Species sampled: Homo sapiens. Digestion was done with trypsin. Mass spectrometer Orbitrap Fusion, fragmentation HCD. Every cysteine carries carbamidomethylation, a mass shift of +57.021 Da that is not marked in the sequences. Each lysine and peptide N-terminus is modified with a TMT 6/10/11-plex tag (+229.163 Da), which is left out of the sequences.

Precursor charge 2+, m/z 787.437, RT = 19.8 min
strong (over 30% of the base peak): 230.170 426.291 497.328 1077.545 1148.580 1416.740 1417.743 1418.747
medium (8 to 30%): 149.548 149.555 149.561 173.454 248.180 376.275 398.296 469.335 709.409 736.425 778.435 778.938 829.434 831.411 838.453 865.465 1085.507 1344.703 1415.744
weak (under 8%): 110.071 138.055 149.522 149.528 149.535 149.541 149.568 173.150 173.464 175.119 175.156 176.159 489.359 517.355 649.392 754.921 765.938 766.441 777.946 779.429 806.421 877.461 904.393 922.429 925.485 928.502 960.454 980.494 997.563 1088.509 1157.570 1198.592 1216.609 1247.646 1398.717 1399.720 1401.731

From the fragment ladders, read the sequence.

The precursor at m/z 787.437 with charge 2+ has a neutral mass of 1572.859 Da.

y series, C-terminal residue first, counted from water plus a proton (19.018):
y1 376.275: +357.257 = K(+229.16)
y2 489.359: +113.084 = L/I
y3 649.392: +160.033 = C(+57.02)
y4 736.425: +87.033 = S
y5 865.465: +129.040 = E
y6 980.494: +115.029 = D
y7 1077.545: +97.051 = P
y8 1148.580: +71.035 = A
y9 1247.646: +99.066 = V
Delta mass, final y ion to intact peptide (MH+): 326.22 = P with the terminal +229.16

b series, read from the N-terminus, starting from a proton (1.007):
b2 426.291: +425.284 = perhaps P + V, after taking off the terminal +229.16 (order unknown)
b3 497.328: +71.037 = A
b5 709.409: +212.081 = perhaps D + P (order unknown)
b6 838.453: +129.044 = E
b7 925.485: +87.032 = S
b8 1085.507: +160.022 = C(+57.02)
b9 1198.592: +113.085 = L/I
From the last b ion to the whole peptide (MH+, less water): 357.26 = K(+229.16)

The matching peptide is PVAPDESCLK; 1572.859 Da is its calculated mass. Telling L from I takes more than these masses.

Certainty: confident
Matched peaks: whole tag at 230.170, y1 at 376.275, a2 at 398.296, b2 at 426.291, a3 at 469.335, y2 at 489.359, b3 at 497.328, y3 at 649.392, b5 at 709.409, y4 at 736.425, p-H2O 2+ at 778.435, p-H2O 2+ M+1 at 778.938, b6 at 838.453, y5 at 865.465, b7 at 925.485, y6 at 980.494, y7 at 1077.545, b8 at 1085.507, y8 at 1148.580, b9 at 1198.592, y9 at 1247.646